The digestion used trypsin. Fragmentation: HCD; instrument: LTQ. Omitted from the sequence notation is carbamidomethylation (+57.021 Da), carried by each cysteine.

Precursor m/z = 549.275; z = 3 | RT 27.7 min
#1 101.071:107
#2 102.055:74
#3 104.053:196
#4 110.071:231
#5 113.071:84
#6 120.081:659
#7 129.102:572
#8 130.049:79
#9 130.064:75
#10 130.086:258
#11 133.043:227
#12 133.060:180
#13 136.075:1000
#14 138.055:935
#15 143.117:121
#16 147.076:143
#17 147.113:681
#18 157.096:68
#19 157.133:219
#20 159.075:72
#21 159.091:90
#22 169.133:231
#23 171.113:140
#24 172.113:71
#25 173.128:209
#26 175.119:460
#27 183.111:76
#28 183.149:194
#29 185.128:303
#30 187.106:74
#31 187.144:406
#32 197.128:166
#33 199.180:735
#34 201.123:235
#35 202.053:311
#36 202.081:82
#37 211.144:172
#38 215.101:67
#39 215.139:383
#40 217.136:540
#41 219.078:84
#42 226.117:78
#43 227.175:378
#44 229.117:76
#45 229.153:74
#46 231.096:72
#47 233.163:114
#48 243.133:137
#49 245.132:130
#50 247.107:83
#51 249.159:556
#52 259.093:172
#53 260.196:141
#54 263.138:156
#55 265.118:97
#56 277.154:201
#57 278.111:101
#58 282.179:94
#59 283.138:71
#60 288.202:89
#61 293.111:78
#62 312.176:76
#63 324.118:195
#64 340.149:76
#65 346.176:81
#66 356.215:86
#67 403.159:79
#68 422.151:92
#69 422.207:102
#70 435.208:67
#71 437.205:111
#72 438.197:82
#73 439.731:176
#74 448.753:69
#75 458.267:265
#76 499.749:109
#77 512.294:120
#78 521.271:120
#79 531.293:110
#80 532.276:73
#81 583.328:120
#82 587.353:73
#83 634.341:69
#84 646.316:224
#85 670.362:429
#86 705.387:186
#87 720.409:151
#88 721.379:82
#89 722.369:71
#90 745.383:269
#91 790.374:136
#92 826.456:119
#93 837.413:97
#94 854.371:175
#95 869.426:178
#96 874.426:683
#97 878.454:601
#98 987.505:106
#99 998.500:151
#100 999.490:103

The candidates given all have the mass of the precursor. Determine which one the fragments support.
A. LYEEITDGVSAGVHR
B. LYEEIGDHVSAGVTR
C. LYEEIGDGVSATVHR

C - LYEEIGDGVSATVHR. b and y ions with a match: 5 for A, 5 for B and 9 for C.

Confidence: 0.90
Peak labels: 102.055 (imm(E)), 110.071 (imm(H)), 136.075 (imm(Y)), 175.119 (y1+), 249.159 (a2+), 277.154 (b2+), 312.176 (y2+), 499.749 (y10++), 512.294 (y4+), 583.328 (y5+), 670.362 (y6+), 826.456 (y8+), 998.500 (y10+)